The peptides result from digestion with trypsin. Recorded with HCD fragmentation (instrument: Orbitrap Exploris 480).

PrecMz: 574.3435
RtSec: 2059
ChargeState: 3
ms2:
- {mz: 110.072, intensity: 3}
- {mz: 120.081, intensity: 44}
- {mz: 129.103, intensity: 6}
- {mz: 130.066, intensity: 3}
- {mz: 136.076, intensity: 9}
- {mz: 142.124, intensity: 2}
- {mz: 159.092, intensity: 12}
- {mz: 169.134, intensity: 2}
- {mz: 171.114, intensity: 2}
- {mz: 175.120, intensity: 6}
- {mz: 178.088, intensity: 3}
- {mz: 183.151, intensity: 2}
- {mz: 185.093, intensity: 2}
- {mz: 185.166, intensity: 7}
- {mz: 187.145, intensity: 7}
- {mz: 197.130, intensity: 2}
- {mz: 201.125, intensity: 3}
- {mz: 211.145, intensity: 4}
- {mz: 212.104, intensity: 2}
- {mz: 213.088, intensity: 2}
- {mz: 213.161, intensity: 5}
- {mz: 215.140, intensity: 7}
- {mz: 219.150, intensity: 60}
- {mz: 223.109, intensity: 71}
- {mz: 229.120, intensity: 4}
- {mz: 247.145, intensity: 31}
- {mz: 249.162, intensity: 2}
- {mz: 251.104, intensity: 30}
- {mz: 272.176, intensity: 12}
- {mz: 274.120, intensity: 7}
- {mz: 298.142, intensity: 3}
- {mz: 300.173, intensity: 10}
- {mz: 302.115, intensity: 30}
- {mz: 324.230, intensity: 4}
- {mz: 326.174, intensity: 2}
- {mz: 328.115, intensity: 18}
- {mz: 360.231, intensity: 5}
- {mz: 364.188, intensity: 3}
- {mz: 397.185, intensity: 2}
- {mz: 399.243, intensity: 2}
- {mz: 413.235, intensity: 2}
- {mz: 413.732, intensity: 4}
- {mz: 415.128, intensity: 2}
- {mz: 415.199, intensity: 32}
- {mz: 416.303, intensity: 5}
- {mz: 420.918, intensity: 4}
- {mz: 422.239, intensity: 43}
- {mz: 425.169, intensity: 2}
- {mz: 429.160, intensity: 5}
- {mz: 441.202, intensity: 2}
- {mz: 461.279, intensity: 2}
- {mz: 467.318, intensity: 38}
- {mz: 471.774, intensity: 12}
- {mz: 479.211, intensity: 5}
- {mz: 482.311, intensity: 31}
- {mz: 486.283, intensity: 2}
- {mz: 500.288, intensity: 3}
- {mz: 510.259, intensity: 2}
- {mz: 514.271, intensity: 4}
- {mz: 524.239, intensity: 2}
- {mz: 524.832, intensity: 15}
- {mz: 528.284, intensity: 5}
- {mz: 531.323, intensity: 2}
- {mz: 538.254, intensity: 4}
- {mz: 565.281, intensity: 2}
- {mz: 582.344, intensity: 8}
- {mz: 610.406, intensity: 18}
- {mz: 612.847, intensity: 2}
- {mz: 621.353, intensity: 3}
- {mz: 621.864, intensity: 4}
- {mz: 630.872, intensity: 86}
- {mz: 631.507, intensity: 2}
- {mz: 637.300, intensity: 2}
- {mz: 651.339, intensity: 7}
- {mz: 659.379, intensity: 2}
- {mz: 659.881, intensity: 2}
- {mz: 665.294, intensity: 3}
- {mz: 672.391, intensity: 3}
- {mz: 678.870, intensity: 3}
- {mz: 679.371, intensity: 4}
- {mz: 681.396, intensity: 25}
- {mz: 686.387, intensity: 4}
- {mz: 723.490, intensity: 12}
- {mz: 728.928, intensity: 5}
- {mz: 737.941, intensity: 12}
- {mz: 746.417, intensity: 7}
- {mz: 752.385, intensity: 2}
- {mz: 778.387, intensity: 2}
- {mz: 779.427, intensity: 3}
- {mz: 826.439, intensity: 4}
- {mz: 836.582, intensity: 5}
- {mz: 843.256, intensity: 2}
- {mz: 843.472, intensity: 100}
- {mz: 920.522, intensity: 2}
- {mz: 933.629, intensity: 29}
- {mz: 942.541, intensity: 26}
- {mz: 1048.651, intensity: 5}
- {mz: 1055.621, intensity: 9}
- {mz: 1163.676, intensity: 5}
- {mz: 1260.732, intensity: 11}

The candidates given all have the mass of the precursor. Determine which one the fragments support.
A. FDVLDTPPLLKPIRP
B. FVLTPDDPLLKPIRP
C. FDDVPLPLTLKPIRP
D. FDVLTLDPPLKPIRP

B.

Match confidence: high
What each peak is: 630.872 -> y11 2+; 219.150 -> a2; 120.081 -> imm F; 467.318 -> y8 2+; 247.145 -> b2; 482.311 -> y4; 933.629 -> y8; 681.396 -> y12 2+; 328.115 -> internal-PDD; 610.406 -> y5; 524.832 -> y9 2+; 272.176 -> y2; 723.490 -> y6; 737.941 -> y13 2+; 1260.732 -> y11; 582.344 -> y10 2+; 185.166 -> internal-VL-CO; 215.140 -> internal-LT; 187.145 -> internal-LT-CO; 651.339 -> internal-PDDPLL; 836.582 -> y7; 1163.676 -> y10; 1048.651 -> y9; 213.161 -> internal-VL; 728.928 -> y13-H2O 2+; 360.231 -> b3; 621.864 -> y11-H2O 2+; 538.254 -> internal-PDDPL; 211.145 -> internal-PL; 324.230 -> internal-PLL; 672.391 -> y12-H2O 2+; 326.174 -> internal-DPL; 213.088 -> internal-PD; 461.279 -> b4; 659.881 -> b12-H2O 2+; 425.169 -> internal-PDDP; 183.151 -> internal-PL-CO; 197.130 -> internal-LT-H2O; 185.093 -> internal-PD-CO; 441.202 -> internal-DDPL